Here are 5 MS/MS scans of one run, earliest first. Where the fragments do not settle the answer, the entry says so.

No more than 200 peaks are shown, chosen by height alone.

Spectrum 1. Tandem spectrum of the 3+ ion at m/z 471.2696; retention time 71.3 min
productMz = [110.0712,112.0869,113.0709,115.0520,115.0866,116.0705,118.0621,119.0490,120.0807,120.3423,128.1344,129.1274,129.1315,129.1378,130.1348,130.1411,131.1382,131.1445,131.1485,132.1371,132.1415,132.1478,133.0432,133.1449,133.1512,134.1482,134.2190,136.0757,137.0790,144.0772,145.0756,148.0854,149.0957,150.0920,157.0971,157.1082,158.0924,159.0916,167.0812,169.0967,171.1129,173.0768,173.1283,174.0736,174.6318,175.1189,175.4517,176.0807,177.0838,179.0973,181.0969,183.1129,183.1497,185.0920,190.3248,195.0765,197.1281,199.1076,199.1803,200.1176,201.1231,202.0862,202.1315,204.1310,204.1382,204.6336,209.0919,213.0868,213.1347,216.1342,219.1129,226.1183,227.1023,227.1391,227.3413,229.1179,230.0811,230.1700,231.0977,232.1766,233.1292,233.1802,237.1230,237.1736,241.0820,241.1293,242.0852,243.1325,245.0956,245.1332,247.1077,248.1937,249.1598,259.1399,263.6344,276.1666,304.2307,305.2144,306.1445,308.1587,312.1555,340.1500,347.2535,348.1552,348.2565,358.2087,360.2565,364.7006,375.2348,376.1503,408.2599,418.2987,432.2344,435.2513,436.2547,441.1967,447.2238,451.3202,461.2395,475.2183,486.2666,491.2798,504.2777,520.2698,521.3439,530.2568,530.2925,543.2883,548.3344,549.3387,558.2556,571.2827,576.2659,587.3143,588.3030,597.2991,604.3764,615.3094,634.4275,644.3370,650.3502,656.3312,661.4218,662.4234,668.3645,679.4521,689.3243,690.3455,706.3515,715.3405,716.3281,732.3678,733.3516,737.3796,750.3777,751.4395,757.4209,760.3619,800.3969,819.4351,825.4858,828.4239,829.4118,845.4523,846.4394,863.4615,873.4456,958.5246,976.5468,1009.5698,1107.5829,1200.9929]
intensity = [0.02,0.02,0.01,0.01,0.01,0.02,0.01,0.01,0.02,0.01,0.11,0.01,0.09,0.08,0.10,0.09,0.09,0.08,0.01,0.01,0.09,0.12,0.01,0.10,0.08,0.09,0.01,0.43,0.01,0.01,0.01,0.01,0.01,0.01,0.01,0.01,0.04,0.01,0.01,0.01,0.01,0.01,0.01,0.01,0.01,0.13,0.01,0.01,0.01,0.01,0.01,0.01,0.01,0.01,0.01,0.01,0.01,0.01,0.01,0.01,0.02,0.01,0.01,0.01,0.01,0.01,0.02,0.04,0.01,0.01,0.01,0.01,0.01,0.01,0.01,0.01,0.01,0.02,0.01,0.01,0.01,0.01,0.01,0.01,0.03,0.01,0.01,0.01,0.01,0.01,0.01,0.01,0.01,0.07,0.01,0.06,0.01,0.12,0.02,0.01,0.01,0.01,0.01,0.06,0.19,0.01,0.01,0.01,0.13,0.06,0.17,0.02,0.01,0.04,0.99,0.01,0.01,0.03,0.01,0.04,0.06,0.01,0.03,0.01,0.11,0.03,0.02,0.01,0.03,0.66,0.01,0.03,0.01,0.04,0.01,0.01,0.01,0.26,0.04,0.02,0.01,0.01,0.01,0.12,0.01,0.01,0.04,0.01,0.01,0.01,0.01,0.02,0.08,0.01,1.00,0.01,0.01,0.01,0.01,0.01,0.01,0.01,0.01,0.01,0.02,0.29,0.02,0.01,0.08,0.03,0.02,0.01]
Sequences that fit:
1. [+304.2071]-MLLYT[-18.0106]EVTR	strong
2. [+304.2071]-MLLYTE[-18.0106]VTR	very weak
These differ only in where the modification sits.
Cleavages seen: 8 of 8
Source protein: Rab GDP dissociation inhibitor alpha (Gdi1, P50398)
Protein's organism: Rattus norvegicus
Peak identities for the leading candidate: y1 = 175.1189 | y2 = 276.1666 | y3 = 375.2348 | y4 = 504.2777 | y5 = 587.3143 | y6 = 750.3777 | y7 = 863.4615 | y7++ = 432.2344 | y8 = 976.5468 | b1 = 436.2547 | b2 = 549.3387 | b3 = 662.4234 | b4 = 825.4858 | y1-H2O = 157.1082 | y1-NH3 = 158.0924 | y2-NH3 = 259.1399 | y3-NH3 = 358.2087 | y4-H2O = 486.2666 | y6-H2O = 732.3678 | y6-NH3 = 733.3516 | y7-H2O = 845.4523 | y7-NH3 = 846.4394 | a1 = 408.2599 | a2 = 521.3439 | a3 = 634.4275 | internal VT-CO = 173.1283 | internal VT-H2O = 183.1129 | internal T[-18.0106]E-CO = 185.0920 | internal T[-18.0106]E-H2O = 195.0765 | internal VT = 201.1231 | internal T[-18.0106]E = 213.0868 | internal YT[-18.0106]-CO = 219.1129 | internal EV = 229.1179 | internal YT[-18.0106] = 247.1077 | internal T[-18.0106]EV = 312.1555 | internal YT[-18.0106]E = 376.1503 | internal YT[-18.0106]EV = 475.2183 | imm. R-NH3 = 112.0869 | imm. Y = 136.0757 | intact tag = 305.2144 | reporter = 128.1344 | reporter = 129.1274 | reporter = 129.1315 | reporter = 129.1378 | reporter = 130.1348 | reporter = 130.1411 | reporter = 131.1382 | reporter = 131.1445 | reporter = 131.1485 | reporter = 132.1371 | reporter = 132.1415 | reporter = 132.1478 | reporter = 133.1449 | reporter = 133.1512 | reporter = 134.1482 | imm. Y iso1 = 137.0790

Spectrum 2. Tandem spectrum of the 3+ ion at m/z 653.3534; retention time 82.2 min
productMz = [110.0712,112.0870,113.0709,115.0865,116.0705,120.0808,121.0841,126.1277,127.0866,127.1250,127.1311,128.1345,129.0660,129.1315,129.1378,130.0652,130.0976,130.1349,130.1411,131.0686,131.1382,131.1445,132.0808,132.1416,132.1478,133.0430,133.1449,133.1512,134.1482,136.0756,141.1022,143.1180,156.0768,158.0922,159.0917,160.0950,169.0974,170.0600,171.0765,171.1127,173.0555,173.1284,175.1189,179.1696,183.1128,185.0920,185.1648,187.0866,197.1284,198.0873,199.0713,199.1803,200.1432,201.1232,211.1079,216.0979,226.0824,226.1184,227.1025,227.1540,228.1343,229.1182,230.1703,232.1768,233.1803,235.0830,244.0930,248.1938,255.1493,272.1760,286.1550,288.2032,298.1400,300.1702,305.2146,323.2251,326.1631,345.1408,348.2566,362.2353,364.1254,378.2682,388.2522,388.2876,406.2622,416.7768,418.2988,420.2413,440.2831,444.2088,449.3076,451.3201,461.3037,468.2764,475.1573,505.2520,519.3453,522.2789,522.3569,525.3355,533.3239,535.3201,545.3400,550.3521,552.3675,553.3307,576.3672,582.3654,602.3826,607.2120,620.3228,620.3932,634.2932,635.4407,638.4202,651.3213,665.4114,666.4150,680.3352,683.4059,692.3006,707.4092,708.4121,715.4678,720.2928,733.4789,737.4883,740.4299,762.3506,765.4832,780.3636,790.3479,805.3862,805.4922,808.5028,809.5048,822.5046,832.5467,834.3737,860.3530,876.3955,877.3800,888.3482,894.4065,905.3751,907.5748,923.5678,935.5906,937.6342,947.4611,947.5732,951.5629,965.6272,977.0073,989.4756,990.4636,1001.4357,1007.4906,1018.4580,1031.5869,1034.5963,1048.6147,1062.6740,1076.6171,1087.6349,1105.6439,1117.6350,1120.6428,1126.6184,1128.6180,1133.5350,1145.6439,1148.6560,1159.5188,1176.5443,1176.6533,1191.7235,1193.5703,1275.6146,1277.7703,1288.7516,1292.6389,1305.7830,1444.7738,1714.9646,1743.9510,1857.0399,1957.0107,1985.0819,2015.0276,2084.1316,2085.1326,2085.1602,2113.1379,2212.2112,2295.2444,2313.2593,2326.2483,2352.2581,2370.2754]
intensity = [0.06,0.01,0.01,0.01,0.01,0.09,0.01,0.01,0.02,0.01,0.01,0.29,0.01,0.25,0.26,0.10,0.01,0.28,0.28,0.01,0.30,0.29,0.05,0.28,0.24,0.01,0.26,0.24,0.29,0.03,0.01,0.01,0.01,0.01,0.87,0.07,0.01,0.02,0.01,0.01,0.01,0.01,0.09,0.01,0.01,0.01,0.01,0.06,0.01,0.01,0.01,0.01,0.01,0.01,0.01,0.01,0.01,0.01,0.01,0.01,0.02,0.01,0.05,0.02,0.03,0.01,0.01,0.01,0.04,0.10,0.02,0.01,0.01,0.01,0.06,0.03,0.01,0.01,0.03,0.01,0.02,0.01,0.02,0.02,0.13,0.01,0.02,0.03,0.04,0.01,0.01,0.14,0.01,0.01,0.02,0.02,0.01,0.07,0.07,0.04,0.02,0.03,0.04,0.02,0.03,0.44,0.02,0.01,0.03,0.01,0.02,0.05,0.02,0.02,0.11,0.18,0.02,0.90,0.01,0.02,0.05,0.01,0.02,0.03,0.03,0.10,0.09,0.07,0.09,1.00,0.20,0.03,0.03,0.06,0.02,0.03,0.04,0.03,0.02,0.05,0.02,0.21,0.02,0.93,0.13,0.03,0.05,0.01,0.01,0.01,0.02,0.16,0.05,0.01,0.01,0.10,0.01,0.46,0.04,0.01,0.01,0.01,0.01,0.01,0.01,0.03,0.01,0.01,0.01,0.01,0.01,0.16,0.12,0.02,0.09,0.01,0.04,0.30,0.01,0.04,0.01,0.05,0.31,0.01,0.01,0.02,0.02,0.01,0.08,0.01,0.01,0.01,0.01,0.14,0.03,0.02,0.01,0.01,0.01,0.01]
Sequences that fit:
1. [+304.2071]-TFLVWINEED[-18.0106]HLR	strong
Cleavages seen: 11 of 12
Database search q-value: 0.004
Source protein: Creatine kinase B-type (Ckb, P07335)
Protein's organism: Rattus norvegicus
Peak identities: y1 = 175.1189 | y2 = 288.2032 | y4 = 522.2789 | y5 = 651.3213 | y5++ = 326.1631 | y6 = 780.3636 | y7 = 894.4065 | y8 = 1007.4906 | y9 = 1193.5703 | y10 = 1292.6389 | b1 = 406.2622 | b2 = 553.3307 | b3 = 666.4150 | b4 = 765.4832 | b5 = 951.5629 | y1-NH3 = 158.0922 | y4-NH3 = 505.2520 | y5-NH3 = 634.2932 | y6-H2O = 762.3506 | y7-H2O = 876.3955 | y7-NH3 = 877.3800 | y8-H2O = 989.4756 | y8-NH3 = 990.4636 | y9-NH3 = 1176.5443 | y10-NH3 = 1275.6146 | b2-H2O = 535.3201 | a1 = 378.2682 | a2 = 525.3355 | a3 = 638.4202 | a4 = 737.4883 | a5 = 923.5678 | internal NE-CO = 216.0979 | internal NE-H2O = 226.0824 | internal IN = 228.1343 | internal D[-18.0106]H = 235.0830 | internal NE = 244.0930 | internal WI-CO = 272.1760 | internal VW = 286.1550 | internal WI = 300.1702 | internal ED[-18.0106]H = 364.1254 | imm. H = 110.0712 | imm. R-NH3 = 112.0870 | imm. F = 120.0808 | imm. W = 159.0917 | intact tag = 305.2146 | reporter = 126.1277 | reporter = 127.1250 | reporter = 127.1311 | reporter = 128.1345 | reporter = 129.1315 | reporter = 129.1378 | reporter = 130.1349 | reporter = 130.1411 | reporter = 131.1382 | reporter = 131.1445 | reporter = 132.1416 | reporter = 132.1478 | reporter = 133.1449 | reporter = 133.1512 | reporter = 134.1482 | imm. F iso1 = 121.0841 | imm. W iso1 = 160.0950

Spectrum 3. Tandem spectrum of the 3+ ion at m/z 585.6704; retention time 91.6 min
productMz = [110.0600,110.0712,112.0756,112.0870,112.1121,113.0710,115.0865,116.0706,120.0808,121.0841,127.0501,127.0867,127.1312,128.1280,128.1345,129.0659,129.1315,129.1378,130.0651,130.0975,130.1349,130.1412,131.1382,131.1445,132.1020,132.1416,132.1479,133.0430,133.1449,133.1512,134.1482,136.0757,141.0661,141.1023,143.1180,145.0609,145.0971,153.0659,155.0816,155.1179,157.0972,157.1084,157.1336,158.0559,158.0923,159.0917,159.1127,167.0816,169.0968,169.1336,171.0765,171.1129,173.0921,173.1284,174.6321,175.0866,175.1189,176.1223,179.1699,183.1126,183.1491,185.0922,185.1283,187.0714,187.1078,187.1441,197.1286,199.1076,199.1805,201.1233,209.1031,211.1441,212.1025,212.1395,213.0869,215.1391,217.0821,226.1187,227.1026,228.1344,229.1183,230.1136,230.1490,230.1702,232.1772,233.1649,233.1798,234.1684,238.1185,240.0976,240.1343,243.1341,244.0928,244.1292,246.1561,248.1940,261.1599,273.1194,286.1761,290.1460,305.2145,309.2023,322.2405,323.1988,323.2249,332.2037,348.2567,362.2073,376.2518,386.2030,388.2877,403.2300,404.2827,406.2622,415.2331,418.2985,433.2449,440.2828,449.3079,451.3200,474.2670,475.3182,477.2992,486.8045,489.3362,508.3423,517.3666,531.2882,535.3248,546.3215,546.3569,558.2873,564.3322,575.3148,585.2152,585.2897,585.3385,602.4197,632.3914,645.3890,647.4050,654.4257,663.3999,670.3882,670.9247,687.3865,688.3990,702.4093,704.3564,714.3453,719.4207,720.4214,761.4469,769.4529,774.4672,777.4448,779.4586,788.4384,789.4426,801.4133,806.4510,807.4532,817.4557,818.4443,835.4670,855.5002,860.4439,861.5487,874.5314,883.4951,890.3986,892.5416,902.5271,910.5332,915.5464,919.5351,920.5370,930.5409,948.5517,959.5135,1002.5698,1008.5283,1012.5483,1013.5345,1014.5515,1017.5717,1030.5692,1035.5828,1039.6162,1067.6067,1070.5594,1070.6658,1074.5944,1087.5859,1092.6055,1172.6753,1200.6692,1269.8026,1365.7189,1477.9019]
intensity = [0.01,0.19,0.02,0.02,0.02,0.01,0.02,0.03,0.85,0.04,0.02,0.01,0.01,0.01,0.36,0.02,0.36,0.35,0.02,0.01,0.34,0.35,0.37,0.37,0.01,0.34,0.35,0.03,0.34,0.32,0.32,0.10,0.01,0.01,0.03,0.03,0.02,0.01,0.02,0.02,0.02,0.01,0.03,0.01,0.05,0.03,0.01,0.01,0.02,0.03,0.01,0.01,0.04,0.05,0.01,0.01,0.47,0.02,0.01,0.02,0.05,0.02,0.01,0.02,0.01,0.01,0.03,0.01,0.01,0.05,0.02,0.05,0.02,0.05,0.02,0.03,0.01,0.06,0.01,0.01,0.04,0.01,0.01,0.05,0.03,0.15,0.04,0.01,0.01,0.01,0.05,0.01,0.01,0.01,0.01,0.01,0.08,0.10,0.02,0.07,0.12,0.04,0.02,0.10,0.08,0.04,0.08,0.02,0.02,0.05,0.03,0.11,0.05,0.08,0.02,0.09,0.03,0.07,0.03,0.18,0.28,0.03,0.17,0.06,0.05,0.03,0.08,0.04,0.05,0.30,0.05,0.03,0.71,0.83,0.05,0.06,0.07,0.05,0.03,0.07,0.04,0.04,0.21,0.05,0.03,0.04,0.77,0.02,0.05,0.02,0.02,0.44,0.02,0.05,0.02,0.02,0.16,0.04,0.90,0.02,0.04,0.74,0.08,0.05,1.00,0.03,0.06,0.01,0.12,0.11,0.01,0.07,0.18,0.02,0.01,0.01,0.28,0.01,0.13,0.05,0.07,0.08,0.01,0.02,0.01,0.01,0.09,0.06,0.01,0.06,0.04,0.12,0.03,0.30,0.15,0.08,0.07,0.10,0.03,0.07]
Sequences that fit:
1. [+304.2071]-TASVGSLFLTAIDR	very strong
Cleavages seen: 13 of 13
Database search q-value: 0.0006
Source protein: Cannabinoid receptor 1 (Cnr1, P20272)
Protein's organism: Rattus norvegicus
Peak identities: y1 = 175.1189 | y2 = 290.1460 | y3 = 403.2300 | y4 = 474.2670 | y5 = 575.3148 | y6 = 688.3990 | y7 = 835.4670 | y8 = 948.5517 | y9 = 1035.5828 | y10 = 1092.6055 | b1 = 406.2622 | b2 = 477.2992 | b3 = 564.3322 | b4 = 663.3999 | b5 = 720.4214 | b6 = 807.4532 | b7 = 920.5370 | b8 = 1067.6067 | y1-H2O = 157.1084 | y1-NH3 = 158.0923 | y2-NH3 = 273.1194 | y3-NH3 = 386.2030 | y5-NH3 = 558.2873 | y6-H2O = 670.3882 | y7-H2O = 817.4557 | y7-NH3 = 818.4443 | y8-H2O = 930.5409 | y9-H2O = 1017.5717 | y10-H2O = 1074.5944 | b3-H2O = 546.3215 | b4-H2O = 645.3890 | b5-H2O = 702.4093 | b6-H2O = 789.4426 | b7-H2O = 902.5271 | a2 = 449.3079 | a6 = 779.4586 | a7 = 892.5416 | a8 = 1039.6162 | internal GS-H2O = 127.0501 | internal GS = 145.0609 | internal TA-CO = 145.0971 | internal TA-H2O = 155.0816 | internal VG = 157.0972 | internal AI-CO = 157.1336 | internal SV-CO = 159.1127 | internal SV-H2O = 169.0968 | internal TA = 173.0921 | internal SL-CO = 173.1284 | internal SL-H2O = 183.1126 | internal AI = 185.1283 | internal SV = 187.1078 | internal LT-CO = 187.1441 | internal LT-H2O = 197.1286 | internal SL = 201.1233 | internal LT = 215.1391 | internal SVG-H2O = 226.1187 | internal ID = 229.1183 | internal LF-CO = 233.1649 | internal SVG = 244.1292 | internal LF = 261.1599 | internal LTA = 286.1761 | internal FLT = 362.2073 | internal FLTA = 433.2449 | imm. R-NH3 = 112.0870 | imm. F = 120.0808 | intact tag = 305.2145 | reporter = 127.1312 | reporter = 128.1280 | reporter = 128.1345 | reporter = 129.1315 | reporter = 129.1378 | reporter = 130.1349 | reporter = 130.1412 | reporter = 131.1382 | reporter = 131.1445 | reporter = 132.1416 | reporter = 132.1479 | reporter = 133.1449 | reporter = 133.1512 | reporter = 134.1482 | imm. F iso1 = 121.0841 | y1 iso1 = 176.1223 | internal LF-CO iso1 = 234.1684

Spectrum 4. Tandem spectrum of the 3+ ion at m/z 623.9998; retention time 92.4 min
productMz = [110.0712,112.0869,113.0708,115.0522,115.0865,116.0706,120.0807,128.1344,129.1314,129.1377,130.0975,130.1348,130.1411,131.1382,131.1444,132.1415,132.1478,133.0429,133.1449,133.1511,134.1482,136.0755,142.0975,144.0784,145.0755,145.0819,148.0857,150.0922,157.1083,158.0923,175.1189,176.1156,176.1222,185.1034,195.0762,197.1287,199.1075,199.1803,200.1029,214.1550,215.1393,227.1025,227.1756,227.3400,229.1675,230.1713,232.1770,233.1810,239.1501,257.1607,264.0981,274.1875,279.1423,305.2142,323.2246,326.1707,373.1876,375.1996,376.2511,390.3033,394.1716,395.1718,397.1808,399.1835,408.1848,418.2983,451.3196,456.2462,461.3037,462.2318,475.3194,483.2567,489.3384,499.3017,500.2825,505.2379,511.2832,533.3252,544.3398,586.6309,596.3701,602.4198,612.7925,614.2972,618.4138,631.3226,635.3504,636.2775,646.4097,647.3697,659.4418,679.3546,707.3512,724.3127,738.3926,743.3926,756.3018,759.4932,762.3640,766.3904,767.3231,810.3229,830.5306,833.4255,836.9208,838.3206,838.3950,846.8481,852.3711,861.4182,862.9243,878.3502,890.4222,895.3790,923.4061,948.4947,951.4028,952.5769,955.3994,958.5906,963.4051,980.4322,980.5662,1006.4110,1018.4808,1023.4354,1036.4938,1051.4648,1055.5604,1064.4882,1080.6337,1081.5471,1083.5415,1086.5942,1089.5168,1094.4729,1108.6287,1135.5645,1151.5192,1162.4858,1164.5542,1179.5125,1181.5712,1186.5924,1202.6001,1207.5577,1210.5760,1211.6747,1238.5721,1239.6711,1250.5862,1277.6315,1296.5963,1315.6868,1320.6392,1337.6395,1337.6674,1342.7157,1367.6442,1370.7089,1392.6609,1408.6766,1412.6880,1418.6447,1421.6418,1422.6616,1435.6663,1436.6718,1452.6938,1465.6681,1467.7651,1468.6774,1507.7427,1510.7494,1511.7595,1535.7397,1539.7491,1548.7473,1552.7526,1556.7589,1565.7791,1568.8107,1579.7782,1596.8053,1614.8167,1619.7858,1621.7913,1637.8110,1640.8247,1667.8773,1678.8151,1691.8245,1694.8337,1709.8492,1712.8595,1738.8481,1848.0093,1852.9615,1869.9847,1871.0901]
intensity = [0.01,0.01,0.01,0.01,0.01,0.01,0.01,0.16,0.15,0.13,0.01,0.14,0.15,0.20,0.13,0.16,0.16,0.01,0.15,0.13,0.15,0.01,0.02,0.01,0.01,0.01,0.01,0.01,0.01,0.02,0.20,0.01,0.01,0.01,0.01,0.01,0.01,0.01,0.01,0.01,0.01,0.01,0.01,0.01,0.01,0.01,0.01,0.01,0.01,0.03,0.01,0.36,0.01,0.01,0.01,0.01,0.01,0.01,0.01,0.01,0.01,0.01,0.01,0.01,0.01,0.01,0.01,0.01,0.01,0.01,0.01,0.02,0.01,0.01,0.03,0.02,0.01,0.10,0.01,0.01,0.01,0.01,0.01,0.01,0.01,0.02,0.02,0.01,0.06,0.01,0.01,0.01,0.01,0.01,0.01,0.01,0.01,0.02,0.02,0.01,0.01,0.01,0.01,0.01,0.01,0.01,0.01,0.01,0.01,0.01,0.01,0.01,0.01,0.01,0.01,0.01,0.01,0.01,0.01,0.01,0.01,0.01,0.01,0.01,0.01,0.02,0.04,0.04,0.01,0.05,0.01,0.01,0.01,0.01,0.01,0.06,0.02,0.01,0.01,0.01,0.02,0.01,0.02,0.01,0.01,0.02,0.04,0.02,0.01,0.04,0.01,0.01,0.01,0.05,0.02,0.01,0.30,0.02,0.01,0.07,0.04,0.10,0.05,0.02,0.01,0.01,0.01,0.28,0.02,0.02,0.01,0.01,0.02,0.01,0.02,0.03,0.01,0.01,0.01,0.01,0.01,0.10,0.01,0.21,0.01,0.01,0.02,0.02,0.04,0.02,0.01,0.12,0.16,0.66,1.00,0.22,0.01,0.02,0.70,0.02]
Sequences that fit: no peptide assigned

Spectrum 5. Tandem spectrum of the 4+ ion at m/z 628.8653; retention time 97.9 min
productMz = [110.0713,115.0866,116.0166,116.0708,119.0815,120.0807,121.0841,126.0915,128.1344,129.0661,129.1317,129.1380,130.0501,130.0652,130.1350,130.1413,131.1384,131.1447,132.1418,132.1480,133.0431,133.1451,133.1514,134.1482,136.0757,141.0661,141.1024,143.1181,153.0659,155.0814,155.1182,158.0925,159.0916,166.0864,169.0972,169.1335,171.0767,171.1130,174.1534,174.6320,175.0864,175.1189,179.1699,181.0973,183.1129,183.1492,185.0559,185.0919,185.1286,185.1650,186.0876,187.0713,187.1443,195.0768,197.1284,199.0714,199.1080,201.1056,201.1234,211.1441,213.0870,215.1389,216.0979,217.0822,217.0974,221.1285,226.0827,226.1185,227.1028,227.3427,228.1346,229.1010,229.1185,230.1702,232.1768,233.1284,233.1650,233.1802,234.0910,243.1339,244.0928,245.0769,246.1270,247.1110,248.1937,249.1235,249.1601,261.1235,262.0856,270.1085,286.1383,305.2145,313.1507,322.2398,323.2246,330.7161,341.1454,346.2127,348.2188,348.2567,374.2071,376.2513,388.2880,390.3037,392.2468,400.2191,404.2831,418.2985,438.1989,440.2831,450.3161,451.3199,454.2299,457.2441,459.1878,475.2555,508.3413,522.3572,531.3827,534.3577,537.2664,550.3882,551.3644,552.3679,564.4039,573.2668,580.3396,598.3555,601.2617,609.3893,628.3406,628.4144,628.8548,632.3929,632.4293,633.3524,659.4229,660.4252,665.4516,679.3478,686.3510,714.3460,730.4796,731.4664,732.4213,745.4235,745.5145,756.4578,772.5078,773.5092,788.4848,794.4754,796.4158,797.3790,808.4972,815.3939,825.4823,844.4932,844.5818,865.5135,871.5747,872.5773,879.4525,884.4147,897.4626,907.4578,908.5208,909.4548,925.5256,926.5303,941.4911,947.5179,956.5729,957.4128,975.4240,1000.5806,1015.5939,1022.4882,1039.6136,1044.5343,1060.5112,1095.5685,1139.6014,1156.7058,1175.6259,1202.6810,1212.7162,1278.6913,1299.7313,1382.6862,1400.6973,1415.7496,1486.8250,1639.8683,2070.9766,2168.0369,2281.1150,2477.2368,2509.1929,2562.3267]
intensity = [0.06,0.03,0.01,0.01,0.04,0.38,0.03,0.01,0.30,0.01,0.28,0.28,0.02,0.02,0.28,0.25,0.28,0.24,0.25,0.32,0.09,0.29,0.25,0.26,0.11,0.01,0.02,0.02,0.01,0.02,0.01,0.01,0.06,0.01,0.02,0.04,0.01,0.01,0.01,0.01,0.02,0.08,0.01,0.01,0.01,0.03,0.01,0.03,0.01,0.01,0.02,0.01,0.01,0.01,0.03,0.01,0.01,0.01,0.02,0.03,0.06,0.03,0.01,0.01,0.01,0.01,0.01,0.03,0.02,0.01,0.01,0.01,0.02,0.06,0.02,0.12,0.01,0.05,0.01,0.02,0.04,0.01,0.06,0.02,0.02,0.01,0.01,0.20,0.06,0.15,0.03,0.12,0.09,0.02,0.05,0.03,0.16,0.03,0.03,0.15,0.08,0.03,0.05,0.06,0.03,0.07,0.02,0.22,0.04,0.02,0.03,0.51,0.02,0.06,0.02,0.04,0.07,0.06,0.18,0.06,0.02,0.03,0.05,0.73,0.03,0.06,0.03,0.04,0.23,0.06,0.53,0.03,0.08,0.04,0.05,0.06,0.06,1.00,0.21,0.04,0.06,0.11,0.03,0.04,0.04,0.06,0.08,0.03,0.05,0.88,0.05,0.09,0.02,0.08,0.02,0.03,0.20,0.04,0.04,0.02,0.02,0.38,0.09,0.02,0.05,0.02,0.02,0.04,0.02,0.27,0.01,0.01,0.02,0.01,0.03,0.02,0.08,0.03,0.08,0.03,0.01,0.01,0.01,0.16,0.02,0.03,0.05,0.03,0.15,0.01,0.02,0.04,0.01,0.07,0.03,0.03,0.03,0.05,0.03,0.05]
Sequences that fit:
1. [+304.2071]-IIELVPDGAPYITC[+57.0215]ITK[+304.2071] picked at isotope +1	very strong
Cleavages seen: 13 of 16
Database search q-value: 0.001
Peak identities: y1 = 451.3199 | y2 = 552.3679 | y3 = 665.4516 | y4 = 825.4823 | y5 = 926.5303 | y6 = 1039.6136 | y7 = 1202.6810 | y8 = 1299.7313 | y12 = 1639.8683 | b1 = 418.2985 | b2 = 531.3827 | b3 = 660.4252 | b4 = 773.5092 | b5 = 872.5773 | b9 = 1212.7162 | y2-H2O = 534.3577 | y5-H2O = 908.5208 | a1 = 390.3037 | a3 = 632.4293 | a4 = 745.5145 | a5 = 844.5818 | internal GA = 129.0661 | internal AP-CO = 141.1024 | internal AP = 169.0972 | internal VP-CO = 169.1335 | internal PD-CO = 185.0919 | internal IT-CO = 187.1443 | internal VP = 197.1284 | internal PD = 213.0870 | internal IT = 215.1389 | internal GAP = 226.1185 | internal PY-CO = 233.1284 | internal TC[+57.0215]-CO = 234.0910 | internal IE = 243.1339 | internal DGA = 244.0928 | internal PY = 261.1235 | internal TC[+57.0215] = 262.0856 | internal PDG = 270.1085 | internal PDGA = 341.1454 | internal PYI = 374.2071 | internal PDGAP = 438.1989 | internal PYIT = 475.2555 | internal PDGAPY = 601.2617 | imm. C(cam) = 133.0431 | imm. Y = 136.0757 | intact tag = 305.2145 | reporter = 128.1344 | reporter = 129.1317 | reporter = 129.1380 | reporter = 130.1350 | reporter = 130.1413 | reporter = 131.1384 | reporter = 131.1447 | reporter = 132.1418 | reporter = 132.1480 | reporter = 133.1451 | reporter = 133.1514 | reporter = 134.1482

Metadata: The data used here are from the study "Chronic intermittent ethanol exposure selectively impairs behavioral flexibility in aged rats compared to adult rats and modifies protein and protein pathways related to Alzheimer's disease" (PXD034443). Origin (species): Rattus norvegicus. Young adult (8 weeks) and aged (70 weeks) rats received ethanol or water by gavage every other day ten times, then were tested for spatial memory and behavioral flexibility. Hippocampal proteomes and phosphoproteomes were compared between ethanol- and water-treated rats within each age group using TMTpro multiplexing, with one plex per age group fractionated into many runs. Sample details: material: hippocampus; time: aged (70 weeks old at start); tmt mix: ethanol gavage and water gavage rats; fraction: 13. Digestion enzyme: trypsin. The instrument used was Q Exactive HF.